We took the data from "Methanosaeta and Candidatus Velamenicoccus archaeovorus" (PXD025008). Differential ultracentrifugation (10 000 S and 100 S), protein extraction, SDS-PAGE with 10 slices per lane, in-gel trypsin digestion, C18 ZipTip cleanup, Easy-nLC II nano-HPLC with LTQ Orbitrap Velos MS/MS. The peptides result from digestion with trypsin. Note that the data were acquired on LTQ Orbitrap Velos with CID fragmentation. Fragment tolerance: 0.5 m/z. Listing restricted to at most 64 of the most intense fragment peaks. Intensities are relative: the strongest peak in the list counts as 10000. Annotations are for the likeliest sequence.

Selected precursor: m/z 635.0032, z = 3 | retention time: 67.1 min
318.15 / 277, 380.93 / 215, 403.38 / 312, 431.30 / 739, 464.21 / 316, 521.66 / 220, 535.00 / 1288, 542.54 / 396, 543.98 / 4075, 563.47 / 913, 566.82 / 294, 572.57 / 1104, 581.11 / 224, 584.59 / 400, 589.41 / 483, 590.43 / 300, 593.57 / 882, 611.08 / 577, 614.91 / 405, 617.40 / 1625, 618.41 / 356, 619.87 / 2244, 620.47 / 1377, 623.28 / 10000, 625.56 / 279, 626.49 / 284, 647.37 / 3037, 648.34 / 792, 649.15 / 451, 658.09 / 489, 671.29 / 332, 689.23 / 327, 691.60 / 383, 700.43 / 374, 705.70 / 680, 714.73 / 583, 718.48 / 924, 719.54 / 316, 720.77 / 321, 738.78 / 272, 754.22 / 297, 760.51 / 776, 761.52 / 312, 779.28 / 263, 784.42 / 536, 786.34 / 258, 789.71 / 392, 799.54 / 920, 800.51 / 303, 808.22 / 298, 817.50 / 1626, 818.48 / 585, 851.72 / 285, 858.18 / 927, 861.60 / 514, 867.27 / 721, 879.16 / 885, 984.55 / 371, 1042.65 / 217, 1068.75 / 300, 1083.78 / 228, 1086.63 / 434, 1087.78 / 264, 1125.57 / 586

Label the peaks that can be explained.
543.98: y9^2, 647.37: y5, 619.87: b12-18^2, 817.50: b8, 535.00: y9-18^2, 572.57: b11^2, 858.18: y15-18^2, 718.48: b7, 799.54: b8-18, 563.47: b11-18^2, 879.16: b16^2, 593.57: y10^2, 648.34: y5 iso1, 760.51: y6, 818.48: b8 iso1, 861.60: y7, 589.41: b6, 1086.63: y9, 700.43: b7-18, 719.54: b7 iso1, 761.52: y6 iso1, 800.51: b8-18 iso1, 1087.78: y9 iso1, 1042.65: b10

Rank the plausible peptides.
VATGFLEVPQTIGQEWK (confidence 99%)

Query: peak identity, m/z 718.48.
Identity of m/z 718.48: b7 - the first 7 residues (VATGFLE), charge 1+.

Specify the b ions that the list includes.
b6, b7, b8, b10, b11 and b16.

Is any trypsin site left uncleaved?
None present.

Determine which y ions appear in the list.
y5, y6, y7, y9 and y10.